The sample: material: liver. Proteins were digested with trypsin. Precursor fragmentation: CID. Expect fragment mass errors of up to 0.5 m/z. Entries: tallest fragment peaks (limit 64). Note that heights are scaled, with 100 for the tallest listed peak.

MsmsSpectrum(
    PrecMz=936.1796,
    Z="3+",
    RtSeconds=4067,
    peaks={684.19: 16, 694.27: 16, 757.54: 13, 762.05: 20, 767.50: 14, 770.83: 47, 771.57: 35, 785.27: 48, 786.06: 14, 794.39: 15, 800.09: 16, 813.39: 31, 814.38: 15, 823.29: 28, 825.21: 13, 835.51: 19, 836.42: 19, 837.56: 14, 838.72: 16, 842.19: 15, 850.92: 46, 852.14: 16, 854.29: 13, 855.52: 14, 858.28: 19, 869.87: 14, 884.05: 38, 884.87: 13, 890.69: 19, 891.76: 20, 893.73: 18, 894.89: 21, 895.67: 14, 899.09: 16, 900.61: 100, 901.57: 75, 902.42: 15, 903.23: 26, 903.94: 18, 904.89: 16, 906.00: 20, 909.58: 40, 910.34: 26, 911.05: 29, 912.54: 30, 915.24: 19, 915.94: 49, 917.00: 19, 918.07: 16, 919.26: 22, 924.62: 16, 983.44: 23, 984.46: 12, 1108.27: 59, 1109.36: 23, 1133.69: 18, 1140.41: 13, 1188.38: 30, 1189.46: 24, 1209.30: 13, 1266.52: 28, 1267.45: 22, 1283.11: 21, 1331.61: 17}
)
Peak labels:
m/z 770.83: y(17)++
m/z 813.39: y(9)+
m/z 912.54: b(18)++
m/z 1266.52: b(12)+
m/z 983.44: y(11)+
m/z 1267.45: b(12)+ isotope
m/z 835.51: y(18)++
m/z 1133.69: y(24)++
m/z 814.38: y(9)+ isotope
m/z 984.46: y(11)+ isotope
Possible sequences:
#1 [Carbamidomethyl]-AGNLKPGDTIIEPTSGNTGIGLALAAAVK - 35%